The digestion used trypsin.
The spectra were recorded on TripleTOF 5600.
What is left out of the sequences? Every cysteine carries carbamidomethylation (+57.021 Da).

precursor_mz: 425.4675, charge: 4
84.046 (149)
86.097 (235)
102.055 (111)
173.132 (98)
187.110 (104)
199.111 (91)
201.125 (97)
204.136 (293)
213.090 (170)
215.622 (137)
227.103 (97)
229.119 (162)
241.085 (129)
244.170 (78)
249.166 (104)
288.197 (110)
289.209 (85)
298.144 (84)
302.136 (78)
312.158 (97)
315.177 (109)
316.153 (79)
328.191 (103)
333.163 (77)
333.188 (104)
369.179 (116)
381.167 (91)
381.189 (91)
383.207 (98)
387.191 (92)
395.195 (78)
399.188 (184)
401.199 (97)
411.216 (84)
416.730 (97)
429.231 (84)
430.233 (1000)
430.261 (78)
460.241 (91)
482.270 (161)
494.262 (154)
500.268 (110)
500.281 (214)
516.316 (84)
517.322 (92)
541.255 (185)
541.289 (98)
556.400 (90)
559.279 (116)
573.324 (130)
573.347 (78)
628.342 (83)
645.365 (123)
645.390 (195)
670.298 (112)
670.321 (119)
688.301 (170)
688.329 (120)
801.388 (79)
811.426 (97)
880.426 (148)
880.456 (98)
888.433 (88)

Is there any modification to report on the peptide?
No modifications to list.

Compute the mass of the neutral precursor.
First m/z − 1.00728, then × 4: 1697.841 Da.

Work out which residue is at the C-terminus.
That is lysine (K).

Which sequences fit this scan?
IDVTAPDVSIEEPEGK
Assignment confidence: high

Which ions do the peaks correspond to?
* 84.046 = Imm-E-H2O
* 86.097 = Imm-L/I
* 102.055 = Imm-E
* 187.110 = y2-NH3
* 201.125 = a2
* 204.136 = y2
* 213.090 = int PD
* 215.622 = y4^2
* 227.103 = int EP
* 229.119 = b2
* 302.136 = int DVS
* 312.158 = int PDV
* 316.153 = y3-NH3
* 328.191 = b3
* 387.191 = int DVTA
* 399.188 = int PDVS
* 401.199 = y7^2
* 411.216 = b4-H2O
* 429.231 = b4
* 430.233 = y4
* 482.270 = b5-H2O
* 494.262 = y9^2
* 500.268 = b5
* 541.255 = y5-H2O
* 559.279 = y5
* 670.298 = y6-H2O
* 688.329 = y6
* 801.388 = y7
* 811.426 = b8
* 880.456 = b9-H2O
* 888.433 = y8

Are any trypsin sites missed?
Count: 0.

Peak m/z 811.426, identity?
m/z 811.426 is b8: the first 8 residues (IDVTAPDV), charge 1+.

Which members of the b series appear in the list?
b2, b3, b4, b5 and b8.

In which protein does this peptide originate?
Neuroblast differentiation-associated protein AHNAK (AHNAK, Q09666), residues 785 to 800.